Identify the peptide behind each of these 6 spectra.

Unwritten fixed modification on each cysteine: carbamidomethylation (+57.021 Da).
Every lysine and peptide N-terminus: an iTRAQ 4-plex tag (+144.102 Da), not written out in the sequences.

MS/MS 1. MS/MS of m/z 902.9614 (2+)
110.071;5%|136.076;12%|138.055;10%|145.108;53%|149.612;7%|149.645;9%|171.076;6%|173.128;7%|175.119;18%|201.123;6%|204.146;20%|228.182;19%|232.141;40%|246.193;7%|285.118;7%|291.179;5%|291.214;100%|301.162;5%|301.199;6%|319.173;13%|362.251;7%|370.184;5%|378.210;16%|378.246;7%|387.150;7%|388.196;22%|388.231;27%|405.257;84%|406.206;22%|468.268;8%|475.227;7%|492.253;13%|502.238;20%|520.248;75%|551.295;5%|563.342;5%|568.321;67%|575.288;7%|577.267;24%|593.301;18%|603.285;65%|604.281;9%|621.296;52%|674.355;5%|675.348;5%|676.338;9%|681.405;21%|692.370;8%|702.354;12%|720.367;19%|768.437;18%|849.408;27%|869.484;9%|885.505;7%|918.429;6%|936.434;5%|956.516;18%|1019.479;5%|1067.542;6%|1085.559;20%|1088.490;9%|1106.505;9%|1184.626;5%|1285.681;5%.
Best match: SSSNTVESTSLYNK (near certain)
Marked peaks:
291.214 → y1
405.257 → y2
568.321 → y3
681.405 → y4
768.437 → y5
869.484 → y6
956.516 → y7
1085.559 → y8
1184.626 → y9
1285.681 → y10
232.141 → b1
319.173 → b2
406.206 → b3
520.248 → b4
621.296 → b5
720.367 → b6
849.408 → b7
936.434 → b8
388.231 → y2-NH3
551.295 → y3-NH3
1067.542 → y8-H2O
301.162 → b2-H2O
388.196 → b3-H2O
502.238 → b4-H2O
603.285 → b5-H2O
702.354 → b6-H2O
918.429 → b8-H2O
1019.479 → b9-H2O
1106.505 → b10-H2O
204.146 → a1
291.179 → a2
378.210 → a3
492.253 → a4
593.301 → a5
692.370 → a6
173.128 → int. TV-CO
201.123 → int. TV
136.076 → imm(Y)
145.108 → whole tag

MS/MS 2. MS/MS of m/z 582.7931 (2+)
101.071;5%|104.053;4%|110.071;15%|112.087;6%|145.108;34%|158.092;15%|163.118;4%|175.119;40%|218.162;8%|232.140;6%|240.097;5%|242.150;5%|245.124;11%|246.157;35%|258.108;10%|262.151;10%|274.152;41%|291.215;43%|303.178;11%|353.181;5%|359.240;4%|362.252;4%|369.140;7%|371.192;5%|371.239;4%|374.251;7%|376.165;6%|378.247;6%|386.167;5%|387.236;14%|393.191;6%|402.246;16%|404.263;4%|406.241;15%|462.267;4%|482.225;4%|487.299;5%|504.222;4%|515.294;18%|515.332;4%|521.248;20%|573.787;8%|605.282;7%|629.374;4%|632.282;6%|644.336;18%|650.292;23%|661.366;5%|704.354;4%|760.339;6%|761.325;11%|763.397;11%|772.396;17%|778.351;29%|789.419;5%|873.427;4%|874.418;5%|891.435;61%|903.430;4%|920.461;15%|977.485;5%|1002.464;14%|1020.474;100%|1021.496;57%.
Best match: ELQEQMSR (near certain)
Marked peaks:
175.119 → y1
262.151 → y2
393.191 → y3
521.248 → y4
650.292 → y5
778.351 → y6
891.435 → y7
274.152 → b1
387.236 → b2
515.294 → b3
644.336 → b4
772.396 → b5
903.430 → b6
158.092 → y1-NH3
245.124 → y2-NH3
376.165 → y3-NH3
504.222 → y4-NH3
632.282 → y5-H2O
760.339 → y6-H2O
761.325 → y6-NH3
873.427 → y7-H2O
246.157 → a1
359.240 → a2
487.299 → a3
573.787 → prec-H2O²⁺
240.097 → int. QE-H2O
242.150 → int. LQ
258.108 → int. QE
353.181 → int. LQE-H2O
371.192 → int. LQE
386.167 → int. QEQ
101.071 → imm(Q)
104.053 → imm(M)
112.087 → imm(R-NH3)
145.108 → whole tag

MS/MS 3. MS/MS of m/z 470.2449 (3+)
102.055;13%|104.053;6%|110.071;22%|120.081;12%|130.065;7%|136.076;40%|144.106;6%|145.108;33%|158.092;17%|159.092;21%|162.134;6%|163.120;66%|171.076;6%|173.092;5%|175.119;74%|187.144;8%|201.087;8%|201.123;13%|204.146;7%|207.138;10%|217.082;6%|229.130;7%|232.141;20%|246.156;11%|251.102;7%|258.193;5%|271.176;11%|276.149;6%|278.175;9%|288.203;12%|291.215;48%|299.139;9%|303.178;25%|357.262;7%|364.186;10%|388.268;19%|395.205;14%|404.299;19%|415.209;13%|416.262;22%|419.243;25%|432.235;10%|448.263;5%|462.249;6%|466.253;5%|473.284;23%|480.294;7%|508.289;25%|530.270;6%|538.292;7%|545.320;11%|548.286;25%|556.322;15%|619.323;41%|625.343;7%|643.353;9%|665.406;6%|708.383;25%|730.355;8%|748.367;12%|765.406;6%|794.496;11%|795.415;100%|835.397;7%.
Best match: SALGTSEAEMLR (near certain)
Marked peaks:
175.119 → y1
288.203 → y2
419.243 → y3
548.286 → y4
619.323 → y5
748.367 → y6
835.397 → y7
232.141 → b1
303.178 → b2
416.262 → b3
473.284 → b4
158.092 → y1-NH3
271.176 → y2-NH3
530.270 → y4-H2O
730.355 → y6-H2O
556.322 → b5-H2O
643.353 → b6-H2O
204.146 → a1
388.268 → a3
102.055 → imm(E)
104.053 → imm(M)
145.108 → whole tag

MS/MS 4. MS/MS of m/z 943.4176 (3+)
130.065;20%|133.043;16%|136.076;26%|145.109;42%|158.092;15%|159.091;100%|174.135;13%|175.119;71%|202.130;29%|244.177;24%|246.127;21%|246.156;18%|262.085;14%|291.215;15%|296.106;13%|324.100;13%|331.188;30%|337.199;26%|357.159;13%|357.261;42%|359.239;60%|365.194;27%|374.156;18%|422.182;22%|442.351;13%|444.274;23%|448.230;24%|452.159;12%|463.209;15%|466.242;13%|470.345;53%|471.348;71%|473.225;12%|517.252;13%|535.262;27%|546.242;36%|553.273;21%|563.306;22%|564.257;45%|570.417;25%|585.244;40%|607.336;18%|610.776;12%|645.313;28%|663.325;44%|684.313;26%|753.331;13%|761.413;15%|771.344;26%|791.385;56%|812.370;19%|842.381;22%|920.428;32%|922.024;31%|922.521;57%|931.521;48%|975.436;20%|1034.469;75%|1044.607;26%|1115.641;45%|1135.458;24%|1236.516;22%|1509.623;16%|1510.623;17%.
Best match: TCGTVQENWVCLTCYQVYCSR (near certain)
Marked peaks:
175.119 → y1
422.182 → y3
585.244 → y4
684.313 → y5
812.370 → y6
975.436 → y7
1135.458 → y8
1236.516 → y9
1509.623 → y11
246.156 → b1
463.209 → b3
564.257 → b4
663.325 → b5
791.385 → b6
920.428 → b7
1034.469 → b8
158.092 → y1-NH3
546.242 → b4-H2O
645.313 → b5-H2O
262.085 → int. TC
296.106 → int. CY-CO
324.100 → int. CY
452.159 → int. CYQ
133.043 → imm(C(cam))
136.076 → imm(Y)
159.091 → imm(W)
145.109 → whole tag
1510.623 → y11+i

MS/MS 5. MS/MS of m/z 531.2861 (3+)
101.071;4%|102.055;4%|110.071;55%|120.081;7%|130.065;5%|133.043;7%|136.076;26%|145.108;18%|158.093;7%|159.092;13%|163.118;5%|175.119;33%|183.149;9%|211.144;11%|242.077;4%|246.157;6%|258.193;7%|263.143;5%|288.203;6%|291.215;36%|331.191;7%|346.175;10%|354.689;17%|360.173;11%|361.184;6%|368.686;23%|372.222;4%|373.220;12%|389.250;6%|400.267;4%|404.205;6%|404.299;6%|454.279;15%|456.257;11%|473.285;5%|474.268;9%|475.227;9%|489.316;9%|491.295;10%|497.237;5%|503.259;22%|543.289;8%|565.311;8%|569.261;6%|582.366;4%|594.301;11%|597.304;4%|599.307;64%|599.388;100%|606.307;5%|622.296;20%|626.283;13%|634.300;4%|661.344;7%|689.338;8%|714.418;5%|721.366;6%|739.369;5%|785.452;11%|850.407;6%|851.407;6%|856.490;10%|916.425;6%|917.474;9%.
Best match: WGPNHAADPIITR (near certain)
Marked peaks:
175.119 → y1
389.250 → y3
599.388 → y5
714.418 → y6
785.452 → y7
856.490 → y8
331.191 → b1
599.307 → b4
368.686 → b5²⁺
404.205 → b6²⁺
497.237 → b8²⁺
158.093 → y1-NH3
372.222 → y3-NH3
582.366 → y5-NH3
360.173 → b5-NH3²⁺
183.149 → int. PI-CO
211.144 → int. PI
110.071 → imm(H)
159.092 → imm(W)
145.108 → whole tag

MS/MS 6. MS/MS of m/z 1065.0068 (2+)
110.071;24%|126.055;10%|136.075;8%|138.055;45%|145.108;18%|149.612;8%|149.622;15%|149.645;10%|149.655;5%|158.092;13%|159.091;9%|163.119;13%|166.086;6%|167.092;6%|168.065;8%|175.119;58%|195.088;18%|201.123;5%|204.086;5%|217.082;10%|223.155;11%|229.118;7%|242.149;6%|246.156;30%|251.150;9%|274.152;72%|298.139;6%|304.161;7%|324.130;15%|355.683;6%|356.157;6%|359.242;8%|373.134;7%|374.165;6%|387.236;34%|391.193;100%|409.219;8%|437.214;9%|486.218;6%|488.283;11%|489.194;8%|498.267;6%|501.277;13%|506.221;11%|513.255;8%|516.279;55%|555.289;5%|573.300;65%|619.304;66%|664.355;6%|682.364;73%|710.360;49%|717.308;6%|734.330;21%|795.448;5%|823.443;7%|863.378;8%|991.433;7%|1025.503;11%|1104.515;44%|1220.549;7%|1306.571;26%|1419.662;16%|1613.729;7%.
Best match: ELEGHISDLQEDLDSER (near certain)
Marked peaks:
175.119 → y1
304.161 → y2
391.193 → y3
506.221 → y4
619.304 → y5
734.330 → y6
863.378 → y7
991.433 → y8
1104.515 → y9
1306.571 → y11
1419.662 → y12
1613.729 → y14
274.152 → b1
387.236 → b2
516.279 → b3
573.300 → b4
710.360 → b5
823.443 → b6
1025.503 → b8
513.255 → b8²⁺
158.092 → y1-NH3
374.165 → y3-NH3
489.194 → y4-NH3
717.308 → y6-NH3
498.267 → b3-H2O
555.289 → b4-H2O
246.156 → a1
359.242 → a2
488.283 → a3
682.364 → a5
795.448 → a6
167.092 → int. GH-CO
195.088 → int. GH
201.123 → int. IS
217.082 → int. SE
223.155 → int. HI-CO
229.118 → int. DL
242.149 → int. LQ
251.150 → int. HI
324.130 → int. EGH
373.134 → int. QED
437.214 → int. LEGH
486.218 → int. DLQE
110.071 → imm(H)
145.108 → whole tag

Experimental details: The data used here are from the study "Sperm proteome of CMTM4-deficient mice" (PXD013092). Organism of origin: Mus musculus. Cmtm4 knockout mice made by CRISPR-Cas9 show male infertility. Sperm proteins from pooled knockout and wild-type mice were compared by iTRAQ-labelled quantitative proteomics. Proteins were proteolysed with trypsin. Instrument = Q Exactive.